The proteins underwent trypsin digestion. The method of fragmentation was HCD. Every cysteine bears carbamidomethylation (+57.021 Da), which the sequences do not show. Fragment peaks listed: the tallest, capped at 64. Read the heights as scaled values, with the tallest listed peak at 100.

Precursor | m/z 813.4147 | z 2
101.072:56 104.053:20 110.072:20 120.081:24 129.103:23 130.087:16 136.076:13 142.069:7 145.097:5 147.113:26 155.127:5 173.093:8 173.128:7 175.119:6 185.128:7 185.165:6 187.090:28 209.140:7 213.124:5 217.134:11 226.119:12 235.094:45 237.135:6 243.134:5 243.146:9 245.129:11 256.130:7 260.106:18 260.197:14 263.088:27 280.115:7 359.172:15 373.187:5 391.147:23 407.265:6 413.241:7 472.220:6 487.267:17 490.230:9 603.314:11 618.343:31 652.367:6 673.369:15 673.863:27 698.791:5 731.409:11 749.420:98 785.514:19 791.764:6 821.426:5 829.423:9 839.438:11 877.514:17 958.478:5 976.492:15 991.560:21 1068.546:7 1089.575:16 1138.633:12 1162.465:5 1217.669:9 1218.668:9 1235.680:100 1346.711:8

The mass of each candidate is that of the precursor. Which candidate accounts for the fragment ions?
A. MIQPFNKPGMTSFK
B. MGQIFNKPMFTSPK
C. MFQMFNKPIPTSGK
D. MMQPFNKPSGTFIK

Answer: D
The matched b and y ions number 3 for A, 1 for B, 1 for C and 12 for D.

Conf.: 0.99
Fragment annotation: 101.07 [Q immonium] | 104.05 [M immonium] | 120.08 [F immonium] | 129.10 [y1-H2O] | 130.09 [y1-NH3] | 147.11 [y1] | 217.13 [int PF-CO] | 226.12 [int QP] | 235.09 [a2] | 243.15 [int NK] | 245.13 [int PF] | 260.11 [int MQ] | 260.20 [y2] | 263.09 [b2] | 359.17 [int PFN] | 373.19 [int QPF] | 391.15 [b3] | 407.27 [y3] | 487.27 [int PFNK] | 490.23 [int PSGTF] | 603.31 [int PSGTFI] | 618.34 [y11²⁺] | 652.37 [y6] | 673.37 [y12-H2O²⁺] | 673.86 [y12-NH3²⁺] | 731.41 [y7-H2O] | 749.42 [y7] | 877.51 [y8] | 991.56 [y9] | 1138.63 [y10] | 1217.67 [y11-H2O] | 1218.67 [y11-H2O M+1] | 1235.68 [y11] | 1346.71 [y12-NH3]